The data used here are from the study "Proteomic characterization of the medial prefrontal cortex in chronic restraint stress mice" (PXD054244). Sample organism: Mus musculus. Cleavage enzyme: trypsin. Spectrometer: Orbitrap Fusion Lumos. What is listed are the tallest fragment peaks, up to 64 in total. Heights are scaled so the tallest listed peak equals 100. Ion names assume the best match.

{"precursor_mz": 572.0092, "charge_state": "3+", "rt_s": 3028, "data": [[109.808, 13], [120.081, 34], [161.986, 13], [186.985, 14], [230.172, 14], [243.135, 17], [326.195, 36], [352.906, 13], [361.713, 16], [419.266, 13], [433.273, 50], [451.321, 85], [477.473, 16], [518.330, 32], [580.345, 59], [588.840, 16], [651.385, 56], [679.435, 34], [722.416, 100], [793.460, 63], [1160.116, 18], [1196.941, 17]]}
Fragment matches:
- y1, 451.32
- y3, 679.44
- b1, 433.27
- b2, 580.35
- b3, 651.39
- b4, 722.42
- b5, 793.46
- internal-LE, 243.14
- immonium F, 120.08
Rank 1: (+304.21)-QFAAALEDLK(+304.21), confident, 99%
Matched intensity: 68%
Bond coverage: 7 of 9
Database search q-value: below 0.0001